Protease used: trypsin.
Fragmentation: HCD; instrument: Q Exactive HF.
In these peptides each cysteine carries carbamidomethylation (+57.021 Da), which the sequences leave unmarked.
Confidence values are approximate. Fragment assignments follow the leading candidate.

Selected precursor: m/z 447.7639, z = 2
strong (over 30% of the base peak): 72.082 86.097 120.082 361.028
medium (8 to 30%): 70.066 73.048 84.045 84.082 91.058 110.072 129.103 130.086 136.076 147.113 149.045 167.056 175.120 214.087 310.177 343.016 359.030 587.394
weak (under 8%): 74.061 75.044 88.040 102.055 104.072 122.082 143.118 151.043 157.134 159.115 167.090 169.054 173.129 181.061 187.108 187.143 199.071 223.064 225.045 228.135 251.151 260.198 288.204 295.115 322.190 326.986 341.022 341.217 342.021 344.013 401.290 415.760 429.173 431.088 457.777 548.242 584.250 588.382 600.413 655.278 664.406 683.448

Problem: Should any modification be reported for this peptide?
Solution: Yes. To be listed: oxidation on M2.

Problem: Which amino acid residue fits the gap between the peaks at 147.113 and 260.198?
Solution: That is a gap of 113.085, so it matches leucine or isoleucine (L/I) (residue mass 113.084).

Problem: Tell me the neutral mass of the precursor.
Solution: With 1.00728 as the proton mass, (m/z − 1.00728) × 2 = 893.513 Da.

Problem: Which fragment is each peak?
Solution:
- 147.113: y1 +K
- 260.198: y2 +L
- 600.413: y5 +INL
- 295.115: b2 +FM(+15.99)
- 129.103: y1-H2O
- 130.086: y1-NH3
- 683.448: y6-CH4SO
- 415.760: precursor-CH4SO^2+
- 341.217: int(INL)
- 84.082: immonium K-NH3
- 86.097: immonium L/I
- 120.082: immonium F

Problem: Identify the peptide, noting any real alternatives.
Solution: FM(+15.99)INLLK [good]

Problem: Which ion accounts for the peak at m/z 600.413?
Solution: The ion observed at m/z 600.413 is y5. It represents the last 5 residues (INLLK), charge 1+.

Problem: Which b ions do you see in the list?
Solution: b2.